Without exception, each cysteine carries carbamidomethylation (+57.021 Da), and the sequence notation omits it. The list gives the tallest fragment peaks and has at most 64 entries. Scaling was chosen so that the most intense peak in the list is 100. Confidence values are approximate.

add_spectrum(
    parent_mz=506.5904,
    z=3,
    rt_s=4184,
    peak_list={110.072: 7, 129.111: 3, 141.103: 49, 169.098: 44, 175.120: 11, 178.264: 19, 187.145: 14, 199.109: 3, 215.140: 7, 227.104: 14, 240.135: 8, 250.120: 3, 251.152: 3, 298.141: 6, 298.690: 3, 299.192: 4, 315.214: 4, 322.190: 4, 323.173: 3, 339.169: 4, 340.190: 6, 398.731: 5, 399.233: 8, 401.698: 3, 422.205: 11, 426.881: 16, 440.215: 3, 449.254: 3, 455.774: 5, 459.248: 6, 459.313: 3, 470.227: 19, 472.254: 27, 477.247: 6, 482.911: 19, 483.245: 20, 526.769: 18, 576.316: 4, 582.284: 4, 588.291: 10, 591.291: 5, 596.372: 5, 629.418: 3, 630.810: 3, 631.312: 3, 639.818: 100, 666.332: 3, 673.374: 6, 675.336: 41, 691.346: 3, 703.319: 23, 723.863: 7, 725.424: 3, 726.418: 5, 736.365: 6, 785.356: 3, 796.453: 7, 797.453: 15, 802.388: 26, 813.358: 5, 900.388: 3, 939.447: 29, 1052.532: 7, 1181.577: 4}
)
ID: APAPEIHVDEHFR
Conf.: about even
Close rivals: APAPELHVDEHFR, less likely
The I/L forms fit the peaks equally well.
Measured neutral mass: 1516.749 Da
Assignments, taking the likeliest candidate:
immonium H 110.072
a2 141.103
b2 169.098
y1 175.120
internal PE-CO 199.109
internal PE 227.104
b3 240.135
internal IH 251.152
internal APE 298.141
y2 322.190
internal PEI 340.190
y6++ 401.698
y10+++ 426.881
y3 459.248
y7++ 470.227
internal PEIH 477.247
y12+++ 482.911
y12+++ iso1 483.245
y8++ 526.769
internal PEIHV 576.316
y9-H2O++ 582.284
y4 588.291
y9++ 591.291
y10-H2O++ 630.810
y10-H2O++ iso1 631.312
y10++ 639.818
y11-H2O++ 666.332
y11++ 675.336
internal PEIHVD 691.346
y5 703.319
y12++ 723.863
y6-NH3 785.356
y6 802.388
y7 939.447
y8 1052.532
y9 1181.577

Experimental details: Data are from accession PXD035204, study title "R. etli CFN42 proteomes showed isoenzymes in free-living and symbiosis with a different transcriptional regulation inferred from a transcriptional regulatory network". Sample organism: Rhizobium etli CFN 42. Experimental condition: strain: CFN42; material: bacteroids from root nodules; setting: symbiosis with Phaseolus vulgaris; time: 18 days post-inoculation. Proteolysis: trypsin. Acquisition details: instrument LTQ, fragmentation HCD.